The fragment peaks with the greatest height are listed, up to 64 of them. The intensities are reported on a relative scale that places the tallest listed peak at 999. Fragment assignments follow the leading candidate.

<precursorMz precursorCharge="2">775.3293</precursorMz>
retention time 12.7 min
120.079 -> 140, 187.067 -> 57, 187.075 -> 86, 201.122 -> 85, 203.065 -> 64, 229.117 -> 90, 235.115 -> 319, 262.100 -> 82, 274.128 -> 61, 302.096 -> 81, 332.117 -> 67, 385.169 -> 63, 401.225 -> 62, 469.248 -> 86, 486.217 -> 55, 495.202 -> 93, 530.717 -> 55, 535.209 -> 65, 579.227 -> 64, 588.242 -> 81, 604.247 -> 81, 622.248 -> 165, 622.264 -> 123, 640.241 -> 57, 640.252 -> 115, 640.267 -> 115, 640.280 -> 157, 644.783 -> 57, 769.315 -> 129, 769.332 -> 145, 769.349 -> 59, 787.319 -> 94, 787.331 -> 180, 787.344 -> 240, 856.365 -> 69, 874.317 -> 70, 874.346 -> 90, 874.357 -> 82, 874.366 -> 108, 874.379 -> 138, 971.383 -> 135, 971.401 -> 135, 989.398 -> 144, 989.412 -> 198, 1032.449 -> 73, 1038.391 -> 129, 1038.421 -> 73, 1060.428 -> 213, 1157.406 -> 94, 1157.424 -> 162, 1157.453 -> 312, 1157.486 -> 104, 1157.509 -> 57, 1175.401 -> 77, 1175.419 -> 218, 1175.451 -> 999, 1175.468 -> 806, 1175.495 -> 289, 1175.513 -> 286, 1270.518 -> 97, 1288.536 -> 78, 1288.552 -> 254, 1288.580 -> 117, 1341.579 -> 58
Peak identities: y3 +ADG at 262.100, b2 +HP at 235.115, b7 at 640.267, b8 +F at 787.331, b9 +S at 874.366, b10 +D at 989.398, b10(2+) at 495.202, b11 +A at 1060.428, b11(2+) at 530.717, b12 +D at 1175.468, b12(2+) at 588.242, b13 +L at 1288.552, b13(2+) at 644.783, b7-H2O at 622.264, b8-H2O at 769.332, b8-H2O(2+) at 385.169, b9-H2O at 856.365, b10-H2O at 971.383, b12-H2O at 1157.453, b12-H2O(2+) at 579.227, b13-H2O at 1270.518, b14-H2O at 1341.579, int(DL-CO) at 201.122, int(SD) at 203.065, int(DL) at 229.117, int(DAD) at 302.096, immonium F at 120.079
Putative peptide: HPSSSGSFSDADLADG [0.99]
Mods: none
Theoretical neutral mass: 1548.6328 Da
Precursor mass error: +7.2 ppm
Backbone bonds with an ion: 8 of 15
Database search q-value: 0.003
Residues the ladder does not order: H1-P2, S3-S7, A14-G16

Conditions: The biological material was derived from Homo sapiens. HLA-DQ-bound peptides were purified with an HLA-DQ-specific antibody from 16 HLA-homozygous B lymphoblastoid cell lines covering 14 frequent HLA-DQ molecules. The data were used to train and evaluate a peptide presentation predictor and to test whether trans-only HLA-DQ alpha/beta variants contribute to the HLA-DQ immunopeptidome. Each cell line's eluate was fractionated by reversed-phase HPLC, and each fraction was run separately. Sample conditions: run type: fraction series; strain: IHW09084; material: HLA-homozygous B lymphoblastoid cells; medium: RPMI with 15% fetal bovine serum and sodium pyruvate; extract: HLA-DQ-bound peptides (SPVL3 antibody affinity eluate); fraction: RP-HPLC fraction 18. The peptides were analyzed without enzymatic digestion. Tandem mass spectra were obtained on TripleTOF 5600.